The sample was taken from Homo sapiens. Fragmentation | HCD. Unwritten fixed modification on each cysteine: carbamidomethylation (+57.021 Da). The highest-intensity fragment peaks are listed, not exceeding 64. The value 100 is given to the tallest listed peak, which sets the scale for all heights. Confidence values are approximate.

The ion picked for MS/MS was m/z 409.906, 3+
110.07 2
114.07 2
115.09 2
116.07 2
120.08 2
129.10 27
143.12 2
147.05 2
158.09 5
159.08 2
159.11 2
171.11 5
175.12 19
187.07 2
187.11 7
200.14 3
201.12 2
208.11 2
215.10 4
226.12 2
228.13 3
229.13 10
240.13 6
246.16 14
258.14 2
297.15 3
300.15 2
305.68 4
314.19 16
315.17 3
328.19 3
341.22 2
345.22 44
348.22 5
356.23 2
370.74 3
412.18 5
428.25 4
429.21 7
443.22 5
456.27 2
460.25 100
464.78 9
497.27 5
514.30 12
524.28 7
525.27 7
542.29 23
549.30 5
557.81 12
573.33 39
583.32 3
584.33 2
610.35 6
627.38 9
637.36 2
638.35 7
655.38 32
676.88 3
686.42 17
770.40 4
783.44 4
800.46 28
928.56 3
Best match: [Carbamyl]-KGAKNILDVAR, probability 85%; NGTGVLILSPTR, probability 10%
More than one peptide fits the precursor and some of the fragments.
Backbone bonds with an ion: 9 of 10
Precursor neutral mass: 1226.696 Da
Stretches of unproven order: K1-G2
Peak identities under the best match: y1 175.12 | y2 246.16 | y3 345.22 | y4 460.25 | y5 573.33 | y6 686.42 | y7 800.46 | y8 928.56 | y8 2+ 464.78 | b2 229.13 | b6 2+ 328.19 | y1-NH3 158.09 | y4-NH3 443.22 | y7-NH3 783.44 | y8-NH3 2+ 456.27 | int. VA-CO 143.12 | int. VA 171.11 | int. DV-CO 187.11 | int. AK 200.14 | int. DV 215.10 | int. NI 228.13 | int. NIL 341.22 | int. KNI 356.23